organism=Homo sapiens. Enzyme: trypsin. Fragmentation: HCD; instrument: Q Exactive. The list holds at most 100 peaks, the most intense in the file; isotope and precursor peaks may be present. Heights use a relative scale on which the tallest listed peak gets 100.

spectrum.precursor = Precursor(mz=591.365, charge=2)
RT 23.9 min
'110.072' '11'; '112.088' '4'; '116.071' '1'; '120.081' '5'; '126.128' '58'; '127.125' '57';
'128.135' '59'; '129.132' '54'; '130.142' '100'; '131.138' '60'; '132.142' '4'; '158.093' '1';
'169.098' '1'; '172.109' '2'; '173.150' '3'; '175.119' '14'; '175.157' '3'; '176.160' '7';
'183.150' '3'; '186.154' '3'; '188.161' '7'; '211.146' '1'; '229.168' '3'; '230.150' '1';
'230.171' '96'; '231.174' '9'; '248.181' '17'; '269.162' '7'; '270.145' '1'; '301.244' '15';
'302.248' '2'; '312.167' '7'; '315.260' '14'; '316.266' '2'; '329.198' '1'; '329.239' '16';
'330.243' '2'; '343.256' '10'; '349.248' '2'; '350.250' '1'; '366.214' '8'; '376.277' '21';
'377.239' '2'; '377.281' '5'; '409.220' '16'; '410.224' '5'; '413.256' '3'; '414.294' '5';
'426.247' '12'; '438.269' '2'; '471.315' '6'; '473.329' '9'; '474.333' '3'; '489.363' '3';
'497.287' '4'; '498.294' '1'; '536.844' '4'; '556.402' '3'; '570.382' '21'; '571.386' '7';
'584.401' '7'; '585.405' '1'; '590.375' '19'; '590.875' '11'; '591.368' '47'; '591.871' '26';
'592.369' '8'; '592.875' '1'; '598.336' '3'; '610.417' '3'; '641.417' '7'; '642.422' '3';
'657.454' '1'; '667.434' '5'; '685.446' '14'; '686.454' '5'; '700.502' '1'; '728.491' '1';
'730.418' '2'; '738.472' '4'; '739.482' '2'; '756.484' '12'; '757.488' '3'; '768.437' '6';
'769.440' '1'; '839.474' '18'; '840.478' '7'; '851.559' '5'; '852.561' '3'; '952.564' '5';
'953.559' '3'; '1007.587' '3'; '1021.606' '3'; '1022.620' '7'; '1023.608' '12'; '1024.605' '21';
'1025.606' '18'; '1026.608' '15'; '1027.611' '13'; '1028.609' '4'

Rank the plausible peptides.
1. (tmt)-IAGLTAPPGR (confidence 99%)

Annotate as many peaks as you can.
Imm-R-NH3 112.088 | tag reporter 126.128 | tag reporter 127.125 | tag reporter 128.135 | tag reporter 129.132 | tag reporter 130.142 | tag reporter 131.138 | tag reporter isotope 132.142 | y1-NH3+ 158.093 | y1+ 175.119 | cleaved tag 230.171 | cleaved tag isotope 231.174 | internal TAP 270.145 | y3-NH3+ 312.167 | a1+ 315.260 | a1+ isotope 316.266 | y3+ 329.198 | b1+ 343.256 | y4-NH3+ 409.220 | y4-NH3+ isotope 410.224 | b2+ 414.294 | y4+ 426.247 | b3+ 471.315 | y5+ 497.287 | y5+ isotope 498.294 | a4+ 556.402 | b4+ 584.401 | b4+ isotope 585.405 | prec++ 591.368 | prec++ isotope 591.871 | prec++ 2nd isotope 592.369 | prec++ 3rd isotope 592.875 | y6+ 598.336 | a5+ 657.454 | b5-H2O+ 667.434 | b5+ 685.446 | b5+ isotope 686.454 | a6+ 728.491 | b6-H2O+ 738.472 | b6-H2O+ isotope 739.482 | b6+ 756.484 | b6+ isotope 757.488 | y8+ 768.437 | y8+ isotope 769.440 | y9+ 839.474 | y9+ isotope 840.478

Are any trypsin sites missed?
The peptide contains none.

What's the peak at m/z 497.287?
At m/z 497.287: y5+, corresponding to the last 5 residues (APPGR), charge 1+.